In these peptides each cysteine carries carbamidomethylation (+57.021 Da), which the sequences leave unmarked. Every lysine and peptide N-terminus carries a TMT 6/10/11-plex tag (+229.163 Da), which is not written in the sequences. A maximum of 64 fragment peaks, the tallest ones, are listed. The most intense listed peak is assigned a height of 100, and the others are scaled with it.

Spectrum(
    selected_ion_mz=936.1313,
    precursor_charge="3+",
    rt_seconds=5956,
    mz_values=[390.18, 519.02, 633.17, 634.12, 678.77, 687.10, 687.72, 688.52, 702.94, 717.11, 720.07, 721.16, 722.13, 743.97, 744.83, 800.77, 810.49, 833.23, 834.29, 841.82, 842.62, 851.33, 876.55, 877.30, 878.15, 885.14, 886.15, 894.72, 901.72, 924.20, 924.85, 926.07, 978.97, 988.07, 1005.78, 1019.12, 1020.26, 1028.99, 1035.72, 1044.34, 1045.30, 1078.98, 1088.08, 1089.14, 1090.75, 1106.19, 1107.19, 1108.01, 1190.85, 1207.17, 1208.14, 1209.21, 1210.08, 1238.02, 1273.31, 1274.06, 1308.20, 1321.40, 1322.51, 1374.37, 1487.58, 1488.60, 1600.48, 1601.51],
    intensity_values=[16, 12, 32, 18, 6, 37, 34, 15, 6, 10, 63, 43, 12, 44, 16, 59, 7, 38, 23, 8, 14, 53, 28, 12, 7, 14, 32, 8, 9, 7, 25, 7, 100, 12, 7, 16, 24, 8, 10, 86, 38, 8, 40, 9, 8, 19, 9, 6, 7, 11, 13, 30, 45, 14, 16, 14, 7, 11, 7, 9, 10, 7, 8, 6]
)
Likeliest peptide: VMEQNQNNWLLTSWISNEGASR, 99%
Modifications: only the fixed ones
Precursor error: +0.5 ppm
Explained intensity: 44%
Bond coverage: 13 of 21
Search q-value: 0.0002
Observed mass: 2805.372 Da
Explained peaks:
- 390.18: y4
- 519.02: y5
- 633.17: y6
- 717.11: b4 or y13++
- 720.07: y7
- 743.97: b10++
- 800.77: b11++
- 810.49: y14++
- 833.23: y8
- 834.29: y8 iso1
- 841.82: b12-H2O++
- 851.33: b12++
- 894.72: b13++
- 924.85: y16++
- 1019.12: y9
- 1044.34: b15++
- 1106.19: y10
- 1107.19: y10 iso1
- 1209.21: b18++
- 1238.02: b19++
- 1273.31: b20++

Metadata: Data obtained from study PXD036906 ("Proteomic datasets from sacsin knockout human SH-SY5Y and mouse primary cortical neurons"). Species of origin: Mus musculus. The protease here was trypsin. Fragmentation mode: CID. The fragment scans are low resolution (about ±0.5 m/z).